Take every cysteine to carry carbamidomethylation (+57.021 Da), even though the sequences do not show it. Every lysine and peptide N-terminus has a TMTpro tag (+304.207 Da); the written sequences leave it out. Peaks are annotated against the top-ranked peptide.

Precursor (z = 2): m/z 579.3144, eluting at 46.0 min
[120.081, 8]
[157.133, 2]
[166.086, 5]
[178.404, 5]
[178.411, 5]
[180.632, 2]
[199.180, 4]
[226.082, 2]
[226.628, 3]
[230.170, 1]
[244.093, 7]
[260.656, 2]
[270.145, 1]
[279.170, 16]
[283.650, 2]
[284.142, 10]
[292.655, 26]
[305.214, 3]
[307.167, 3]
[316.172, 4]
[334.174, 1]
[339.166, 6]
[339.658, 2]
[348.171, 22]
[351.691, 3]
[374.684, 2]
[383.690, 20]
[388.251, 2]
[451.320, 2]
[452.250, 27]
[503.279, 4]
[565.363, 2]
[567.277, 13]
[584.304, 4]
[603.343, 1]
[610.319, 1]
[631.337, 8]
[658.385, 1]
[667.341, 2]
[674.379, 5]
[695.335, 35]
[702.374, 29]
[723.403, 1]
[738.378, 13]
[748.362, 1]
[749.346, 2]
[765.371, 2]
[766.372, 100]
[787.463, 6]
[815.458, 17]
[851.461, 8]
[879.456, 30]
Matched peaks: 120.081 immonium F, 166.086 y1, 244.093 internal DQ, 279.170 y2, 305.214 tag ion, 452.250 b1, 503.279 b2-CH4SO, 567.277 b2, 631.337 b3-CH4SO, 667.341 a3, 695.335 b3, 702.374 b4-CH4SO, 738.378 a4, 748.362 b4-H2O, 749.346 b4-NH3, 766.372 b4, 815.458 b5-CH4SO, 851.461 a5, 879.456 b5
Plausible peptides:
#1 M[Oxidation]DQAIIF (secure, 99%)
Mods: oxidation on M1
Protein match: ATP-dependent RNA helicase DDX1 (DDX1, Q92499)
Protein positions: 506-512
Measured neutral mass: 1156.614 Da
Cleavage: one end was not made by the enzyme
Stretches of unproven order: none

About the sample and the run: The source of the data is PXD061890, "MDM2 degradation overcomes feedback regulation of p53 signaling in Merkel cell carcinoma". The sample analysed here came from Homo sapiens. Enzymatic digestion was performed using trypsin. Fragmentation was carried out by HCD, with Orbitrap Fusion Lumos as the instrument.